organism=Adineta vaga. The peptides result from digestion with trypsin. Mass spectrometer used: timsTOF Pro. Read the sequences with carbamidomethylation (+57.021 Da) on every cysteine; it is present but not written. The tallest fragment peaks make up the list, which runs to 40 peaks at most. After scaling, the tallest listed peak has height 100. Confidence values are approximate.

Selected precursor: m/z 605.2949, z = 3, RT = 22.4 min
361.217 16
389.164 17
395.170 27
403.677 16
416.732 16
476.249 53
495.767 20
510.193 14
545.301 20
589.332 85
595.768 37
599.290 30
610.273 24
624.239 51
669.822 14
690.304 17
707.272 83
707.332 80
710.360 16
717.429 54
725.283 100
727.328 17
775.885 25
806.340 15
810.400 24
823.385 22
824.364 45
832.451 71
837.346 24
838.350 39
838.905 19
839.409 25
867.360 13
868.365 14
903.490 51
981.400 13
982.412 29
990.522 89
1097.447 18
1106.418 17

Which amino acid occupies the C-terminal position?
It is arginine (R).

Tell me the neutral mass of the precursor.
In daltons, 1812.863, from (m/z − 1.00728) × 3.

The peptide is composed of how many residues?
18 amino acid residues.

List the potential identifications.
1. HGAEDGGTVSADKIDVSR: 99%

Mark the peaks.
725.28 is b8, 990.52 is y9, 589.33 is y5, 707.27 is b8-H2O, 832.45 is y7, 717.43 is y6, 476.25 is y4, 624.24 is b7, 903.49 is y8, 824.36 is b9, 599.29 is prec-H2O^3, 982.41 is b11, 395.17 is b4, 839.41 is y17^2+i, 810.40 is y16^2, 495.77 is y9^2, 545.30 is y10^2, 838.91 is y17^2, 1097.45 is b12, 727.33 is b15^2, 416.73 is y7^2, 361.22 is y3, 403.68 is b9-H2O^2, 710.36 is y14^2, 806.34 is b9-H2O, 510.19 is b5, 669.82 is b14^2

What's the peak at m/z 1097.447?
At m/z 1097.447: b12, corresponding to the first 12 residues (HGAEDGGTVSAD), charge 1+.

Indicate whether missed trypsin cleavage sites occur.
The number of missed sites is 1: after K13.

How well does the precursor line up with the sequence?
The error is +1.5 ppm, given a calculated m/z of 605.2940.